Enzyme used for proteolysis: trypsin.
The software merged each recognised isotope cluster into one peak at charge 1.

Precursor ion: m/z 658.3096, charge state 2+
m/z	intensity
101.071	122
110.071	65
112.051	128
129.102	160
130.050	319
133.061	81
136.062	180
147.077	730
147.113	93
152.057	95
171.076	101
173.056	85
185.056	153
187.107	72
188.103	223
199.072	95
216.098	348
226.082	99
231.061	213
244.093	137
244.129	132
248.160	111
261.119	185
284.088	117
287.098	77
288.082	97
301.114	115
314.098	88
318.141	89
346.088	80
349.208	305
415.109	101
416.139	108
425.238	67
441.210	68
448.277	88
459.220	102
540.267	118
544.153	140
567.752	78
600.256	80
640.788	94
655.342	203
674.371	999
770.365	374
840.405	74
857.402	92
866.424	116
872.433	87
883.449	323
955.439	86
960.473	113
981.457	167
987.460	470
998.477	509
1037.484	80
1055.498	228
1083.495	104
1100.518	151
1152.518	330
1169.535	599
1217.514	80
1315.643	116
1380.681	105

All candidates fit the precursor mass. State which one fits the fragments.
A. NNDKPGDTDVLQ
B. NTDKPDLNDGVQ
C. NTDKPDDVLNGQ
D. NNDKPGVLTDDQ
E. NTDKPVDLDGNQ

The answer is E. How many b and y ions match? 2 for A, 6 for B, 8 for C, 2 for D and 13 for E.

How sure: confident
Peaks accounted for:
- 101.071: imm. Q
- 130.050: y(1)-NH3
- 147.077: y(1)
- 173.056: int DG
- 188.103: a(2)
- 199.072: b(2)-NH3
- 216.098: b(2)
- 244.093: y(2)-NH3
- 244.129: int DK
- 261.119: y(2)
- 287.098: int DGN
- 301.114: y(3)-NH3
- 314.098: b(3)-NH3
- 318.141: y(3)
- 416.139: y(4)-NH3
- 425.238: int PVDL
- 441.210: b(4)-H2O
- 459.220: b(4)
- 540.267: int PVDLD
- 655.342: b(6)
- 770.365: b(7)
- 857.402: y(8)
- 866.424: b(8)-NH3
- 883.449: b(8)
- 981.457: b(9)-NH3
- 998.477: b(9)
- 1037.484: b(10)-H2O
- 1055.498: b(10)
- 1083.495: y(10)-NH3
- 1100.518: y(10)
- 1152.518: b(11)-NH3
- 1169.535: b(11)